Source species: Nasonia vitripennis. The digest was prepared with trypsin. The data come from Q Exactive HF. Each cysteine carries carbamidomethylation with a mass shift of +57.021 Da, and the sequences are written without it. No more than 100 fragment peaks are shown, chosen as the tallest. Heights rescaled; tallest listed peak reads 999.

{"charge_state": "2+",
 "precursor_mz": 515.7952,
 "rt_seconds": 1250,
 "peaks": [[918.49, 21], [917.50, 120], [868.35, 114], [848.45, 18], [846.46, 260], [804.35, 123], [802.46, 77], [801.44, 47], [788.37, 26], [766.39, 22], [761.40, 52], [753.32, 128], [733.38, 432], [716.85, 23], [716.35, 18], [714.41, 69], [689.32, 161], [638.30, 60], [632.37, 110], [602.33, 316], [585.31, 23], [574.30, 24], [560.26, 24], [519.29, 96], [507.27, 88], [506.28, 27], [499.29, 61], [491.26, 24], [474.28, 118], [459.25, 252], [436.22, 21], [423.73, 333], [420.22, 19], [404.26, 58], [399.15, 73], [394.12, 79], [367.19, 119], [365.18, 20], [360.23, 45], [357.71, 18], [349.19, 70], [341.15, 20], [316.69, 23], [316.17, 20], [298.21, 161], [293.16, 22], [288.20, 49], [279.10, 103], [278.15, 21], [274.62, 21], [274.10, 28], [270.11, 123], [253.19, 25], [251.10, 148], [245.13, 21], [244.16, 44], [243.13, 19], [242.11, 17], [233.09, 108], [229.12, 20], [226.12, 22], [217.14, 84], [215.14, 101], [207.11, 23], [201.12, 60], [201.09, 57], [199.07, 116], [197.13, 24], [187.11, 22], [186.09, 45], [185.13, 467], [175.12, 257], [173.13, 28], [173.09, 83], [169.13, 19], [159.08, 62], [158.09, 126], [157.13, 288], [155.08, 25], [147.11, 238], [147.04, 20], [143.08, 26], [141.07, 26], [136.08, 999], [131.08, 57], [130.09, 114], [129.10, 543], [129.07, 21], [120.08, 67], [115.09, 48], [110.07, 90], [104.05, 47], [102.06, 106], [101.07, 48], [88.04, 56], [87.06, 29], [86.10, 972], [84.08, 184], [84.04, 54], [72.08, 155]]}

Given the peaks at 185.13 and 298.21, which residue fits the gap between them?
That is a gap of 113.08, so it matches leucine or isoleucine (L/I) (residue mass 113.08).

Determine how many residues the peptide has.
It has 9 residues.

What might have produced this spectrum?
  IALMQNGKR: near certain, 99%

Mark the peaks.
- Q-NH3 immonium, 84.04
- K-NH3 immonium, 84.08
- L/I immonium, 86.10
- N immonium, 87.06
- Q immonium, 101.07
- M immonium, 104.05
- a2, 157.13
- y1-NH3, 158.09
- y1, 175.12
- b2, 185.13
- internal LM-CO, 217.14
- internal LM, 245.13
- y5-NH3^2, 293.16
- b3, 298.21
- internal ALM, 316.17
- y3, 360.23
- y6^2, 367.19
- b8-NH3^2, 420.22
- y7^2, 423.73
- y8^2, 459.25
- y4, 474.28
- y5-NH3, 585.31
- y5, 602.33
- y6-NH3, 716.35
- y6, 733.38
- y7, 846.46
- y8, 917.50
Probable second peptide in the scan: YDDM[Oxidation]AAAMK [z=2] - y1 147.11, y2 278.15, b2 279.10, y3 349.19, b3 394.12, y5 491.26, y6 638.30, y7 753.32